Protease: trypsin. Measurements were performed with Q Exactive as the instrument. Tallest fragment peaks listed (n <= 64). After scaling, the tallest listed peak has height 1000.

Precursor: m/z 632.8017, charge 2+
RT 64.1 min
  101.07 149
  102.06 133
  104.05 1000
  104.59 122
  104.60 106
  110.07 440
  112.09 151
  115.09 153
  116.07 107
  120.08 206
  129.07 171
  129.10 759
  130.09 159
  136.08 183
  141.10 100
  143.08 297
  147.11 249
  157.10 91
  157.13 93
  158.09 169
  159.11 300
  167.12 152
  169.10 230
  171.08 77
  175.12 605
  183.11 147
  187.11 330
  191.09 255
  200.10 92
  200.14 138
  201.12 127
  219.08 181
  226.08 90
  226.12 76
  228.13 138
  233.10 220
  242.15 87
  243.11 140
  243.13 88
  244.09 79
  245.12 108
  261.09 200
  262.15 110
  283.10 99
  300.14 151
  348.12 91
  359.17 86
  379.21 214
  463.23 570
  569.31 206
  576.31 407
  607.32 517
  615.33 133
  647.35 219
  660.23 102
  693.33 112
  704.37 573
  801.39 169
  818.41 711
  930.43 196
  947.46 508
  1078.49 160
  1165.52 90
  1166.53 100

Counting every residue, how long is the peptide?
12 residues.

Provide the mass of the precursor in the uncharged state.
In daltons, 1263.589, from (m/z − 1.00728) × 2.

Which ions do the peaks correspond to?
175.12 is y1 +R | 262.15 is y2 +S | 463.23 is y4 +SN | 576.31 is y5 +I | 647.35 is y6 +A | 704.37 is y7 +G | 818.41 is y8 +N | 947.46 is y9 +E | 1078.49 is y10 +M | 1165.52 is y11 +S | 187.11 is b2 +VS | 158.09 is y1-NH3 | 245.12 is y2-NH3 | 359.17 is y3-NH3 | 801.39 is y8-NH3 | 930.43 is y9-NH3 | 169.10 is b2-H2O | 300.14 is b3-H2O | 159.11 is a2 | 101.07 is int GA-CO | 129.07 is int GA | 183.11 is int IS-H2O | 191.09 is int SM-CO | 201.12 is int IS | 219.08 is int SM | 226.08 is int EN-H2O | 233.10 is int ME-CO | 242.15 is int GAI | 243.11 is int NGA | 244.09 is int EN | 261.09 is int ME | 348.12 is int SME | 102.06 is E immonium | 104.05 is M immonium | 112.09 is R-NH3 immonium | 1166.53 is y11+i

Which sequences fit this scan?
VSMENGAISNSR
Match probability: 99%

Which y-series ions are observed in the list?
y1, y2, y4, y5, y6, y7, y8, y9, y10 and y11.